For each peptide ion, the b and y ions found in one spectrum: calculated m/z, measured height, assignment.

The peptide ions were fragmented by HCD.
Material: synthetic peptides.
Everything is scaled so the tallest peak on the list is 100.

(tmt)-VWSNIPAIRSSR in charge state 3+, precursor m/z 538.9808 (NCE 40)
175.119;49 = y1, 262.151;4 = y2
309.688;3 = y5^2, 329.239;46 = b1
345.206;6 = y6^2, 349.183;13 = y3
393.733;29 = y7^2, 450.275;7 = y8^2
507.296;5 = y9^2, 515.318;28 = b2
550.812;10 = y10^2, 602.350;53 = b3
618.368;3 = y5, 633.880;3 = b9^2
643.852;35 = y11^2, 689.405;13 = y6
716.393;100 = b4, 720.912;7 = b11^2
786.458;43 = y7, 829.477;14 = b5
899.542;3 = y8, 997.567;6 = b7
1013.585;4 = y9, 1100.617;8 = y10
1286.696;3 = y11

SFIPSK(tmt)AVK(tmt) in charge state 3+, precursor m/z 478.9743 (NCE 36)
235.108;20 = b2, 376.276;16 = y1
452.323;8 = y4^2, 475.344;6 = y2
495.839;23 = y5^2, 544.366;100 = y6^2
546.381;8 = y3, 600.908;5 = y7^2

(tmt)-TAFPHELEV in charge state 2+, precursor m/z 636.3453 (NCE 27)
247.129;2 = y2, 360.213;2 = y3
392.221;19 = b5^2, 402.255;1 = b2
456.742;90 = b6^2, 489.255;2 = y4
513.284;60 = b7^2, 549.323;14 = b3
577.806;100 = b8^2, 626.314;1 = y5
646.376;2 = b4, 723.367;5 = y6
783.435;8 = b5, 912.478;4 = b6

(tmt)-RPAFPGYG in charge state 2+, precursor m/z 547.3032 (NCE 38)
239.103;62 = y2, 296.124;14 = y3
351.218;51 = b4^2, 386.271;31 = b1
393.177;100 = y4, 399.745;51 = b5^2
428.256;88 = b6^2, 483.324;3 = b2
509.787;32 = b7^2, 540.245;11 = y5
554.361;17 = b3, 701.430;48 = b4
708.335;5 = y7, 855.504;51 = b6

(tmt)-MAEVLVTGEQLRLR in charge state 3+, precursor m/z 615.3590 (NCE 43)
175.119;43 = y1, 222.656;1 = y3^2
279.198;2 = y4^2, 288.203;13 = y2
343.227;11 = y5^2, 361.211;20 = b1
407.748;2 = y6^2, 432.248;22 = b2
436.259;4 = y7^2, 444.304;2 = y3
486.783;6 = y8^2, 536.317;4 = y9^2
557.388;2 = y4, 561.290;100 = b3
592.859;3 = y10^2, 642.393;4 = y11^2
660.359;77 = b4, 685.447;2 = y5
706.915;2 = y12^2, 742.433;3 = y13^2
773.443;30 = b5, 778.937;2 = b12^2
814.489;1 = y6, 835.479;2 = b13^2
871.511;5 = y7, 872.511;7 = b6
972.559;7 = y8, 973.559;7 = b7
1071.627;3 = y9, 1184.711;2 = y10

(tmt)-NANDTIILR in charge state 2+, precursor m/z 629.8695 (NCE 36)
175.119;100 = y1, 288.203;7 = y2
344.213;17 = b1, 401.287;3 = y3
415.250;7 = b2, 514.371;7 = y4
529.293;10 = b3, 615.419;55 = y5
644.320;62 = b4, 730.446;3 = y6
745.368;59 = b5, 844.489;7 = y7
858.452;45 = b6, 915.526;14 = y8
971.536;21 = b7

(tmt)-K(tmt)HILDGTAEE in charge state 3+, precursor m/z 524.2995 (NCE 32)
148.060;54 = y1, 277.103;6 = y2
294.218;2 = b1^2, 348.140;1 = y3
362.747;16 = b2^2, 419.289;30 = b3^2
475.831;24 = b4^2, 533.345;80 = b5^2
561.855;38 = b6^2, 587.428;3 = b1
612.379;100 = b7^2, 647.898;84 = b8^2
712.419;46 = b9^2, 724.487;2 = b2